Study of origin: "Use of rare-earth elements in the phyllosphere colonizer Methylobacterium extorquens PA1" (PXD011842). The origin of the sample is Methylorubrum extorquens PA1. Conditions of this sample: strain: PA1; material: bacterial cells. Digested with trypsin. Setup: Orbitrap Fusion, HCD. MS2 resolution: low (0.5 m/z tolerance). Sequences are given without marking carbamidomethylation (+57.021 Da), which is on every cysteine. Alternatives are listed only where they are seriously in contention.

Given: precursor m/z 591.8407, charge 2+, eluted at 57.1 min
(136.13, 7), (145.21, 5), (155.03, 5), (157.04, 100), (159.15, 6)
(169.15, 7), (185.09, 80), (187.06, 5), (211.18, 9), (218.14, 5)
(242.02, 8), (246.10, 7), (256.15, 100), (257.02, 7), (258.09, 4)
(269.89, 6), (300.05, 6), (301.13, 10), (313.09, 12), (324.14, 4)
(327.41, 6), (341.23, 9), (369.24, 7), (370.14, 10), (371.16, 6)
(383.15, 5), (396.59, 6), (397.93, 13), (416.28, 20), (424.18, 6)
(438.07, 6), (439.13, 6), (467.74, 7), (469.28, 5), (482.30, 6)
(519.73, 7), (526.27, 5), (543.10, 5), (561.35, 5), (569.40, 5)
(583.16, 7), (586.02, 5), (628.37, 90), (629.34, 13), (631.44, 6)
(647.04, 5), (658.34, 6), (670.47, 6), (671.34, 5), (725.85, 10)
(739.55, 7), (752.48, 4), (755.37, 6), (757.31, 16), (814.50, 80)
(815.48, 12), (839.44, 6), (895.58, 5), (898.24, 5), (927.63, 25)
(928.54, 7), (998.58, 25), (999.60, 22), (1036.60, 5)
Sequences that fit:
  AIALGEPDGLVK (secure, 99%)
PTMs: none
Backbone bonds with an ion: 8 of 11
Precursor neutral mass: 1181.667 Da
Order not fixed by the main ion series: A1-I2, P7-D8, G9-L10
Labelled peaks: 157.04 a2, 185.09 b2, 246.10 y2, 256.15 b3, 341.23 a4 or y3-H2O, 369.24 b4, 416.28 y4, 628.37 y6, 629.34 y6+i, 757.31 y7, 814.50 y8, 815.48 y8+i, 927.63 y9, 928.54 y9+i, 998.58 y10, 1036.60 b11